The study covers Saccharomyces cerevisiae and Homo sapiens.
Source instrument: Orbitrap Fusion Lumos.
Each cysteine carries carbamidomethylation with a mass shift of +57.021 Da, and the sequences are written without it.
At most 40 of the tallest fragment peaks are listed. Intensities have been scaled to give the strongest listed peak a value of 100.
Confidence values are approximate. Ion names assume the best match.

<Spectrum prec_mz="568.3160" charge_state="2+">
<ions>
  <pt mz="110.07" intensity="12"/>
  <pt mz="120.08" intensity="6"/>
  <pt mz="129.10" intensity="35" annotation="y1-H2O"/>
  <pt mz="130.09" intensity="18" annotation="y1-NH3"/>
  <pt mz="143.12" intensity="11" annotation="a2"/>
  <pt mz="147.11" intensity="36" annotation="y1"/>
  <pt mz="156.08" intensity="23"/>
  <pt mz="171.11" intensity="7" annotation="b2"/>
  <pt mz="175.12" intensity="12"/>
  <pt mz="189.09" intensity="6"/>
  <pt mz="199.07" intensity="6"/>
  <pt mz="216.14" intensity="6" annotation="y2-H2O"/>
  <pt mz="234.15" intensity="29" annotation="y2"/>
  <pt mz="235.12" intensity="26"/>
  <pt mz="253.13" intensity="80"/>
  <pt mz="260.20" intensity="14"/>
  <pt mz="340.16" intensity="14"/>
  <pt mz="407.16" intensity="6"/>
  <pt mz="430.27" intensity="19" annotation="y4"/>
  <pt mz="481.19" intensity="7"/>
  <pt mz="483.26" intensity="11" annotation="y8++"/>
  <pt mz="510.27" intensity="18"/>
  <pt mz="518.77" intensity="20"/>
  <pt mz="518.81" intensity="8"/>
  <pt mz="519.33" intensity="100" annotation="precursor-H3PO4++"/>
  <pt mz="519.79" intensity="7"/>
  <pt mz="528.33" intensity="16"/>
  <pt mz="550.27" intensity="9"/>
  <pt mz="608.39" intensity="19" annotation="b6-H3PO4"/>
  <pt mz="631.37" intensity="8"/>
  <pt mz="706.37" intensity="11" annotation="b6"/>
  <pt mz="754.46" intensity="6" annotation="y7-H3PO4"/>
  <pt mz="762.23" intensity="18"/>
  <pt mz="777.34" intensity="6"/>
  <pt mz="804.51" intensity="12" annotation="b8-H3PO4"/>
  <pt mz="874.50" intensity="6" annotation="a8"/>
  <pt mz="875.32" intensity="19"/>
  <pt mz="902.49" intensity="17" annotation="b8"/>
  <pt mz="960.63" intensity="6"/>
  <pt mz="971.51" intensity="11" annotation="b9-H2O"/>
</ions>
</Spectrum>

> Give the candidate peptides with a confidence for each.
GLLVRS[Phospho]PVSK
Estimated probability: 0.99
Not ruled out: -

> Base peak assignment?
m/z 519.33 = precursor-H3PO4++; the whole peptide after loss of phosphoric acid.

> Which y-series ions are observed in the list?
y1, y2, y4 and y8.